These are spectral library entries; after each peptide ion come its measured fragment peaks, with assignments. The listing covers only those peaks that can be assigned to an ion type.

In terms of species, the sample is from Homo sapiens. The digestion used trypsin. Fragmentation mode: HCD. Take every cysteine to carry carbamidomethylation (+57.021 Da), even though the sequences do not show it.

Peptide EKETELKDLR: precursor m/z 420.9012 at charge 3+
158.093 ... 2 <y1-NH3>;
175.120 ... 9 <y1>;
185.092 ... 2 <b3-H2O(2+)>;
203.104 ... 2 <int(ET-CO)>;
213.088 ... 3 <int(ET-H2O)>;
231.099 ... 3 <int(ET)>;
240.136 ... 10 <b2-H2O>;
257.654 ... 2 <y4-NH3(2+)>;
266.167 ... 5 <y4(2+)>;
271.179 ... 2 <y2-NH3>;
288.204 ... 60 <y2>;
322.710 ... 19 <y5(2+)>;
342.132 ... 3 <int(ETE-H2O)>;
360.142 ... 2 <int(ETE)>;
369.178 ... 6 <b3-H2O>;
377.889 ... 2 <y9(3+)>;
378.222 ... 2 <y6-H2O(2+)>;
403.232 ... 35 <y3>;
414.897 ... 100 <precursor-H2O(3+)>;
437.757 ... 9 <y7(2+)>;
470.226 ... 3 <b4-H2O>;
478.244 ... 11 <b8-H2O(2+)>;
493.277 ... 15 <y8-H2O(2+)>;
502.278 ... 19 <y8(2+)>;
531.329 ... 22 <y4>;
566.326 ... 5 <y9(2+)>;
599.272 ... 9 <b5-H2O>;
644.412 ... 10 <y5>;
712.352 ... 3 <b6-H2O>;
773.458 ... 3 <y6>;
874.502 ... 2 <y7>
Match confidence: 0.99

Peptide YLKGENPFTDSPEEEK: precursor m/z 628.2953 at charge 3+
102.055 ... 29 <imm E>;
120.081 ... 48 <imm F>;
129.102 ... 62 <y1-H2O>;
130.086 ... 14 <y1-NH3>;
136.076 ... 87 <imm Y>;
147.113 ... 26 <y1>;
187.072 ... 7 <int(GE)>;
199.108 ... 7 <int(PE-CO)>;
217.082 ... 22 <int(TD)>;
227.103 ... 15 <int(PE)>;
249.160 ... 40 <a2>;
258.145 ... 11 <y2-H2O>;
276.155 ... 12 <y2>;
277.155 ... 16 <b2>;
356.145 ... 13 <int(PEE)>;
387.189 ... 10 <y3-H2O>;
401.709 ... 17 <b7(2+)>;
405.199 ... 8 <y3>;
429.209 ... 13 <int(KGEN)>;
485.187 ... 8 <int(PEEE)>;
580.758 ... 11 <y10-H2O(2+)>;
622.624 ... 8 <precursor-NH3(3+)>;
631.294 ... 39 <y5>;
688.335 ... 16 <b6-NH3>;
705.358 ... 100 <b6>;
718.326 ... 41 <y6>;
794.858 ... 8 <y14-H2O(2+)>;
795.363 ... 8 <b14-H2O(2+)>;
833.353 ... 40 <y7>;
916.387 ... 9 <y8-H2O>;
934.401 ... 92 <y8>;
1081.477 ... 7 <y9>
Match confidence: 0.99